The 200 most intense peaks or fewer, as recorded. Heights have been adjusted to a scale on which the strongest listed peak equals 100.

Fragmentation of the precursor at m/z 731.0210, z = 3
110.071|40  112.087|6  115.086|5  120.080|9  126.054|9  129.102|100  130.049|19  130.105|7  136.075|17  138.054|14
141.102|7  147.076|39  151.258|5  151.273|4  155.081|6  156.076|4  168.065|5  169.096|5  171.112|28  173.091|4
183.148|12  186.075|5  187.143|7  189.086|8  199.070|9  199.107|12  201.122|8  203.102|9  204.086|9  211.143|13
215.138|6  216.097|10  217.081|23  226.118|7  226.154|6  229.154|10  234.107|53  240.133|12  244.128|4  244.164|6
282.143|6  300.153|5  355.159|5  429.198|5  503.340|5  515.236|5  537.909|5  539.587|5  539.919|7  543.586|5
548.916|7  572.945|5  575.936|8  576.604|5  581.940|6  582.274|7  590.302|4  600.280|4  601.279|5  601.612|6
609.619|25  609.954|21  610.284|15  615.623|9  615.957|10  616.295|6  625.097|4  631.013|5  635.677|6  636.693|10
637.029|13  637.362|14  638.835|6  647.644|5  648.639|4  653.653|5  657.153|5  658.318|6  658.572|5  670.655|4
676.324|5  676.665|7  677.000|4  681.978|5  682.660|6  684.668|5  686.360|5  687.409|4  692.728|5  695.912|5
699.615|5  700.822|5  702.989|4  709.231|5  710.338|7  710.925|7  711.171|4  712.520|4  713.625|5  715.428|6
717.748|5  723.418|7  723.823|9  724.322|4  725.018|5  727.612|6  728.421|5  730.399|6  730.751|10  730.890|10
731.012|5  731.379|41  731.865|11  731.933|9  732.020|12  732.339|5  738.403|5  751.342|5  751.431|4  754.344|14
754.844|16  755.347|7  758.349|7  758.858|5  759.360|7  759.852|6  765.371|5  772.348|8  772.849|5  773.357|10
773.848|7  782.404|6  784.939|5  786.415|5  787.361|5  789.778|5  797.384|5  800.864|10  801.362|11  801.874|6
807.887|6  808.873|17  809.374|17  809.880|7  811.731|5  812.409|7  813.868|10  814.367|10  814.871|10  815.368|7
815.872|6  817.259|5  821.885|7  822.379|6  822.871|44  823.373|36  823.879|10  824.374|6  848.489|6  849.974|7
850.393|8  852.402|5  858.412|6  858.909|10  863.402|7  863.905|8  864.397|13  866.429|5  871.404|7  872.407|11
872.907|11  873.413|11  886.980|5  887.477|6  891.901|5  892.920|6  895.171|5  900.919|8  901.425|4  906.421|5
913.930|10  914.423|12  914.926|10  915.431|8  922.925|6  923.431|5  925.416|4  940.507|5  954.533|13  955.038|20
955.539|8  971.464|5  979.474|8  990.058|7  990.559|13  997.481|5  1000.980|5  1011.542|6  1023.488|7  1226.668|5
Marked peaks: 110.071 (imm(H)), 112.087 (imm(R-NH3)), 130.049 (y1-NH3), 136.075 (imm(Y)), 147.076 (y1), 171.112 (a2), 199.107 (b2), 216.097 (y2-H2O), 217.081 (y2-NH3), 234.107 (y2), 282.143 (b3-H2O), 300.153 (b3), 429.198 (b4), 725.018 (parent-H2O 3+), 731.012 (parent 3+), 754.344 (b13 2+), 754.844 (b13 2+ 13C), 755.347 (b13 2+ 13C2), 808.873 (y14-H2O 2+), 809.374 (y14-H2O 2+ 13C), 809.880 (y14-H2O 2+ 13C2), 813.868 (b14-H2O 2+), 814.367 (b14-H2O 2+ 13C), 814.871 (b14-H2O 2+ 13C2), 815.368 (b14-H2O 2+ 13C3), 822.871 (b14 2+), 823.373 (b14 2+ 13C), 823.879 (b14 2+ 13C2), 824.374 (b14 2+ 13C3), 863.402 (b15-H2O 2+), 863.905 (b15-H2O 2+ 13C), 872.407 (b15 2+), 872.907 (b15 2+ 13C), 873.413 (b15 2+ 13C2), 913.930 (b16-H2O 2+), 914.423 (b16-NH3 2+), 914.926 (b16-NH3 2+ 13C), 915.431 (b16-NH3 2+ 13C2), 922.925 (b16 2+), 923.431 (b16 2+ 13C), 979.474 (b17 2+)
Leading candidate: TPTEKDEYACRVNHVTLSQ - 0.90
PTMs: none | Error: +1.7 ppm | Backbone bonds with an ion: 9 of 18 | Protein's organism: Homo sapiens | Order taken from the database: T1-P2, K5-N13

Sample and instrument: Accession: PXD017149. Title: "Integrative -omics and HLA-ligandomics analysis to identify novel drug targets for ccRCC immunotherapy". Organism: Homo sapiens. HLA class I (W6/32) and class II (Tü39, L243) peptide complexes immunoaffinity purified from tissue; peptides analysed by reversed-phase nanoLC-MS/MS on LTQ Orbitrap, five technical replicates per sample; Proteome Discoverer search, unspecific cleavage, 5% FDR. Recorded for this sample: material: tumor tissue; clinical group: clear cell renal cell carcinoma; extract: HLA class II peptides (Tü39 and L243 immunoprecipitation). These are peptides measured without any protease digest. Acquired on LTQ Orbitrap with HCD.